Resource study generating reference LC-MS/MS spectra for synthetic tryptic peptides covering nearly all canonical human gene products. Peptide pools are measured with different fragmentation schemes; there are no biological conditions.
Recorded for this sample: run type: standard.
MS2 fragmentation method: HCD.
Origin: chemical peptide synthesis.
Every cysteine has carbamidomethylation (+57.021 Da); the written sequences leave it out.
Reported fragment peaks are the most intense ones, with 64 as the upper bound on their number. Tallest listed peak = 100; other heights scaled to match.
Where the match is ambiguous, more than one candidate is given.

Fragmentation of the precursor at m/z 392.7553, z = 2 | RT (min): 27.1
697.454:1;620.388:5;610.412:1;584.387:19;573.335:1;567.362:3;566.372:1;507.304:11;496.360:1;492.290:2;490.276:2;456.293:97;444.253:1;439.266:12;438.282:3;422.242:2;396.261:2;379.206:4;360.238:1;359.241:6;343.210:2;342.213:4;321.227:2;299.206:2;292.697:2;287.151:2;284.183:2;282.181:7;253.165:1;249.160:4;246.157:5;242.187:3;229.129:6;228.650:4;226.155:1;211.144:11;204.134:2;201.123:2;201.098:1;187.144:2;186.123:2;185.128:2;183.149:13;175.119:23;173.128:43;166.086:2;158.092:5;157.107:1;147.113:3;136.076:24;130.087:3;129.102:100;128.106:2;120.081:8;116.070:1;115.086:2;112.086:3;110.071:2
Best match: SLKPLAR
Probability correct: 99%
Could also be: none in contention
Calculated monoisotopic mass: 783.4967 Da | Mass error: -0.8 ppm | Neutral mass: 783.496 Da | Order not fixed by the main ion series: S1-L2
Ions assigned: 175.119 -> y1; 246.157 -> y2; 359.241 -> y3; 456.293 -> y4; 228.650 -> y4^2; 584.387 -> y5; 292.697 -> y5^2; 201.123 -> b2; 157.107 -> y1-H2O; 158.092 -> y1-NH3; 229.129 -> y2-NH3; 342.213 -> y3-NH3; 438.282 -> y4-H2O; 439.266 -> y4-NH3; 567.362 -> y5-NH3; 284.183 -> y5-NH3^2; 173.128 -> a2; 183.149 -> PL-CO internal; 185.128 -> LA internal; 211.144 -> PL internal; 226.155 -> KP internal; 242.187 -> LK internal; 282.181 -> PLA internal; 112.086 -> imm(R-NH3)